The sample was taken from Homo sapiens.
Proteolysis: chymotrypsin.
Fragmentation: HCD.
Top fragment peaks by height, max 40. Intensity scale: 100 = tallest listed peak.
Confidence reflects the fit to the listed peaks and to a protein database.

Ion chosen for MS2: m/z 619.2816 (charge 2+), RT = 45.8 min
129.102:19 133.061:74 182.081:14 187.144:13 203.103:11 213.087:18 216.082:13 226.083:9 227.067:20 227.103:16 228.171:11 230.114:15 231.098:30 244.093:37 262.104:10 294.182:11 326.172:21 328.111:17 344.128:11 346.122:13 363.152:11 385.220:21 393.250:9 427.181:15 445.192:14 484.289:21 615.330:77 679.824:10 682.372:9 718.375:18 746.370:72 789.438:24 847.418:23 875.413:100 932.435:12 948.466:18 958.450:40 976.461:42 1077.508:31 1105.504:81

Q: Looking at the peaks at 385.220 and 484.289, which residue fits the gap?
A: Gap of 99.069 observed, consistent with residue mass 99.068 for valine (V).

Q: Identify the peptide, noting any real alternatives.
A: RLDVMMETEN (high, 99%)

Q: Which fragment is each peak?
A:
- b7, 875.413
- b9, 1105.504
- b5, 615.330
- y1, 133.061
- b6, 746.370
- b8, 976.461
- b8-H2O, 958.450
- y2-H2O, 244.093
- a9, 1077.508
- internal ET, 231.098
- a7, 847.418
- b4, 484.289
- b3, 385.220
- a6, 718.375
- a8, 948.466
- internal ET-H2O, 213.087
- y3-NH3, 346.122
- internal ET-CO, 203.103
- y3, 363.152
- y2, 262.104

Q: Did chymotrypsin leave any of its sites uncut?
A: Cleavage did not occur after L2; the total is 1.

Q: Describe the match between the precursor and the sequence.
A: The expected m/z is 619.2812, making the error +0.6 ppm.